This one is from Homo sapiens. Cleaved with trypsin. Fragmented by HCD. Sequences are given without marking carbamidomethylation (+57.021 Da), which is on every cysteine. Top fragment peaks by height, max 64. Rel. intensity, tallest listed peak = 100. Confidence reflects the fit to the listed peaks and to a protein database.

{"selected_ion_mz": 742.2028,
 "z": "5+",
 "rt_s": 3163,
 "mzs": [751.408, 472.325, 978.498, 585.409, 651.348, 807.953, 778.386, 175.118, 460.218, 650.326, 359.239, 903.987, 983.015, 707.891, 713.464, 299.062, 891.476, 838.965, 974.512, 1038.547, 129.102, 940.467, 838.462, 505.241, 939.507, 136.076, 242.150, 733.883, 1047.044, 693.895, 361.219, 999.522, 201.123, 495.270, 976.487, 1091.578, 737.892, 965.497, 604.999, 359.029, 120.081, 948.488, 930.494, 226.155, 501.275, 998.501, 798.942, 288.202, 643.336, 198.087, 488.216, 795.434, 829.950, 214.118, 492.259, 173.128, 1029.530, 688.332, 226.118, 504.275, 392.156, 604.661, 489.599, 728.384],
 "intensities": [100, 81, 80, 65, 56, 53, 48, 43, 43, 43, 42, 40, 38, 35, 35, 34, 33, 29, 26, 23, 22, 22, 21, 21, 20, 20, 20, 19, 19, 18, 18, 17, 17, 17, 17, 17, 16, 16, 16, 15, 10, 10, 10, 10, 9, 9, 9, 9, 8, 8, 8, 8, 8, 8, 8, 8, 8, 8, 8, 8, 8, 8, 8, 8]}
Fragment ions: 175.12 -> y1, 288.20 -> y2, 359.24 -> y3, 472.33 -> y4, 585.41 -> y5, 713.46 -> y6, 838.46 -> y15 2+, 903.99 -> y16 2+, 939.51 -> y17 2+, 983.02 -> y18 2+, 1047.04 -> y19 2+, 226.16 -> b2, 651.35 -> b12 2+, 707.89 -> b13 2+, 751.41 -> b14 2+, 501.28 -> b14 3+, 807.95 -> b15 2+, 829.95 -> y15-NH3 2+, 930.49 -> y17-H2O 2+, 974.51 -> y18-NH3 2+, 798.94 -> b15-H2O 2+, 173.13 -> internal SL-CO, 201.12 -> internal SL, 226.12 -> internal PQ, 242.15 -> internal LQ, 392.16 -> internal YGGN, 120.08 -> imm F, 136.08 -> imm Y, 838.97 -> y15 2+ M+1
Peptide call: KPQSSLLRYGGNLSLQSAMSVRFNSNGTQLLALR (strong, 90%)
PTMs: none; Formula: C160H268N50O49S; Precursor error: +1.1 ppm; Matched intensity: 56%; Backbone bonds with an ion: 15 of 33; Neutral mass: 3705.978 Da